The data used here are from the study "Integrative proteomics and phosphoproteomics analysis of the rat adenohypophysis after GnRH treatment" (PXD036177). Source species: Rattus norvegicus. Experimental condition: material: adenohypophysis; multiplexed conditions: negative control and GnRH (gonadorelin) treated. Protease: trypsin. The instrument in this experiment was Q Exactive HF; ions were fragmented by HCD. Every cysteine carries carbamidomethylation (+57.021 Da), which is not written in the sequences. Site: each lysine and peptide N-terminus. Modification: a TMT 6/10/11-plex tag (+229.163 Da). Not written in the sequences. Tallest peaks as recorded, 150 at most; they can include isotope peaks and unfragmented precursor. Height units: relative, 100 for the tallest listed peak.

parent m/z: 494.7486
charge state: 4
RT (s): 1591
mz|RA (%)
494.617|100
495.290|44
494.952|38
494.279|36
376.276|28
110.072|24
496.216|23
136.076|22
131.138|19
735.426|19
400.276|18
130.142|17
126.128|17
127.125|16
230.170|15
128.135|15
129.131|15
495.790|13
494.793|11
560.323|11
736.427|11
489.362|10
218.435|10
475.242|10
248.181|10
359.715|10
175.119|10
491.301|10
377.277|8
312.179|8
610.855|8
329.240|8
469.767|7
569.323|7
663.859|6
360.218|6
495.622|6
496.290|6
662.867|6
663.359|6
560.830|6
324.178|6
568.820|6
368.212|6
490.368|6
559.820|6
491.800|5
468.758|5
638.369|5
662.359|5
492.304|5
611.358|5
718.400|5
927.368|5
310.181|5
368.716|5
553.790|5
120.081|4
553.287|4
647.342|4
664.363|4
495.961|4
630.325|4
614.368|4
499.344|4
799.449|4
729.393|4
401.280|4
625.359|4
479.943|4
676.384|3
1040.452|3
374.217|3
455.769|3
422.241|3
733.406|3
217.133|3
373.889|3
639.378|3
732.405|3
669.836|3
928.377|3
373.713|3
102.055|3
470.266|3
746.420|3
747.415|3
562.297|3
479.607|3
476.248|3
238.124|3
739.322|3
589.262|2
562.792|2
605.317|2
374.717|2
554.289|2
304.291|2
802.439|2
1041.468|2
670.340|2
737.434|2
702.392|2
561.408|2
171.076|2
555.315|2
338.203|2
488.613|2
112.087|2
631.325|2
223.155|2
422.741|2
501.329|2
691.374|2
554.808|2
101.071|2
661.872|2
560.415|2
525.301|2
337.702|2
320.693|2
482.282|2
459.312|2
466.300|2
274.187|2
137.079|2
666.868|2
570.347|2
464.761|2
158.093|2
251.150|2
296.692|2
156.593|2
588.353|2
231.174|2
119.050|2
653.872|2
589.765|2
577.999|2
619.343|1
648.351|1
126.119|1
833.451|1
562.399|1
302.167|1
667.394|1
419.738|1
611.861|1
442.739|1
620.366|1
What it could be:
* VAVDGQHICEYYHR (prob. 0.99)
Molecular formula: C84[13C]4H131N24[15N]O25S | Theoretical neutral mass: 1974.9573 Da | Bonds covered: 12 of 13 | Neutral mass: 1974.965 Da | Order not fixed by the main ion series: G5-Q6
Explained peaks: imm Q (101.071) | imm E (102.055) | imm H (110.072) | imm R-NH3 (112.087) | reporter (126.119) | reporter (126.128) | reporter (127.125) | reporter (128.135) | reporter (129.131) | reporter (130.142) | reporter (131.138) | imm Y (136.076) | imm Y M+1 (137.079) | y2++ (156.593) | y1-NH3 (158.093) | y1 (175.119) | cleaved tag (230.170) | cleaved tag M+1 (231.174) | y3++ (238.124) | y2 (312.179) | b1 (329.240) | b2 (400.276) | b2 M+1 (401.280) | b7++ (468.758) | y3 (475.242) | y3 M+1 (476.248) | b3 (499.344) | b8++ (525.301) | y8++ (589.262) | y8++ M+1 (589.765) | b9++ (605.317) | b4 (614.368) | b10++ (669.836) | b10++ M+1 (670.340) | y11++ (739.322) | b6 (799.449) | y6 (927.368) | y6 M+1 (928.377) | y7 (1040.452)